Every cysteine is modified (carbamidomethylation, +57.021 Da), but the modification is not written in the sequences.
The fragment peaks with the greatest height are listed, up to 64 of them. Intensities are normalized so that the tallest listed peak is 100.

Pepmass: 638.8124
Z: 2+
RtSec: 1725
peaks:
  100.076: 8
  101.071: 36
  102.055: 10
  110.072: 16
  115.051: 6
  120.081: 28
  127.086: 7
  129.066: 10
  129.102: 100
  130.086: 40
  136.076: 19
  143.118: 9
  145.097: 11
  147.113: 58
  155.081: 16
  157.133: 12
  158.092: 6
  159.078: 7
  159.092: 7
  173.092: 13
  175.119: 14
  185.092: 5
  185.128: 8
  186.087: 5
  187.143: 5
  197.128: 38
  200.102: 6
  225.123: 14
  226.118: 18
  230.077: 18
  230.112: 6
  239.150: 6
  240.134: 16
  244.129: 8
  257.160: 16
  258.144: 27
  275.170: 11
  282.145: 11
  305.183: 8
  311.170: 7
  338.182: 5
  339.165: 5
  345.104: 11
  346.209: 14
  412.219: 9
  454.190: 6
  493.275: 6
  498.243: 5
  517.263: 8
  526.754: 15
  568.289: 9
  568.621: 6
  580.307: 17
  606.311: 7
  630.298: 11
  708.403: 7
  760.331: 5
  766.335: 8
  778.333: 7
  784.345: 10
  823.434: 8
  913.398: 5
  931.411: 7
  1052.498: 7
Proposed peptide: (pyro)-QIGGDDKSFAQK, probability 99%
Modifications: cyclisation to pyroglutamate on the N-terminus | Mass error: +0.6 ppm | Share of listed intensity explained: 67% | Bonds covered: 10 of 11 | From protein: NAD(P)-binding domain-containing protein (PTTT1_LOCUS31397, A0A8J9SAC1) | Location: 65-76 | Measured neutral mass: 1275.610 Da | Order taken from the database: Q1-I2
Assigned peaks:
147.11  y1+
275.17  y2+
346.21  y3+
493.28  y4+
580.31  y5+
708.40  y6+
823.43  y7+
412.22  y7++
498.24  y9++
1052.50  y10+
526.75  y10++
225.12  b2+
282.15  b3+
339.17  b4+
454.19  b5+
784.35  b8+
931.41  b9+
129.10  y1-H2O+
130.09  y1-NH3+
257.16  y2-H2O+
258.14  y2-NH3+
766.34  b8-H2O+
913.40  b9-H2O+
197.13  a2+
311.17  a4+
630.30  p-NH3++
115.05  int. GG
200.10  int. AQ
230.08  int. GGD
244.13  int. DK
345.10  int. GGDD
101.07  immonium Q
120.08  immonium F

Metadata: Material from Phaeodactylum tricornutum was analysed. The sample: material: cells. Protease used: trypsin. MS instrument: Q Exactive Plus.